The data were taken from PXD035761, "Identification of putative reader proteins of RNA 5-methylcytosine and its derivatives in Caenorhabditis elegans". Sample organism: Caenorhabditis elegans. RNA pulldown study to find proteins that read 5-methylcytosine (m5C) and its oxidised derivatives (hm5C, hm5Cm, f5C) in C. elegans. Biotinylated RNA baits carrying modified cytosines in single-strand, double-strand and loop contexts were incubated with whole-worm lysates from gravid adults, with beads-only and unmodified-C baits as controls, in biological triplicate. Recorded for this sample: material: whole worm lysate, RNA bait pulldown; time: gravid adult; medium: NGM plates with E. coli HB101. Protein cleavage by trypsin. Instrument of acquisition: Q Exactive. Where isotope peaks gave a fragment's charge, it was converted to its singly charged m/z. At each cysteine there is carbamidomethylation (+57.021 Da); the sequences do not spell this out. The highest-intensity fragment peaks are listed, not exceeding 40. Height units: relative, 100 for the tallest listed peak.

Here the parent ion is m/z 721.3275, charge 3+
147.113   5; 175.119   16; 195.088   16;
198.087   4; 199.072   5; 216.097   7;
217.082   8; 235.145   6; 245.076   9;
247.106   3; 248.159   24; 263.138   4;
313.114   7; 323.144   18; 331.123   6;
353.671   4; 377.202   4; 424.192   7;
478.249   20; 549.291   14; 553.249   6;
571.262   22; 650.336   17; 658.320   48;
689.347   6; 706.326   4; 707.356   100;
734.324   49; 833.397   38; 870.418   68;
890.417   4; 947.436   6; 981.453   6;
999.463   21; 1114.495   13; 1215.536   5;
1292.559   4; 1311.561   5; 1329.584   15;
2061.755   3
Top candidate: GHQTFYVGGTDEYGTATETK [99%]
Monoisotopic mass: 2160.9600 Da
Precursor mass error: +0.3 ppm
Intensity explained: 87%
Bonds covered: 18 of 19
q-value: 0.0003
Protein: Methionine--tRNA ligase, cytoplasmic (mars-1, Q20970)
Protein positions: 73-92
Order not shown by the fragments: G1-H2
Fragment annotation: 147.113: y1 | 195.088: b2 | 198.087: internal GGT-H2O | 199.072: internal TD-H2O | 216.097: internal GGT | 217.082: internal TD | 235.145: internal YV-CO | 245.076: internal DE | 248.159: y2 | 263.138: internal YV | 323.144: b3 | 331.123: internal GGTD | 377.202: y3 | 424.192: b4 | 478.249: y4 | 549.291: y5 | 553.249: b5-H2O | 571.262: b5 | 650.336: y6 | 689.347: y7-H2O | 706.326: y14-NH3++ | 707.356: y7 | 734.324: b6 | 833.397: b7 | 870.418: y8 | 890.417: b8 | 947.436: b9 | 981.453: y9-H2O | 999.463: y9 | 1114.495: y10 | 1215.536: y11 | 1292.559: b12 | 1311.561: y13-H2O | 1329.584: y13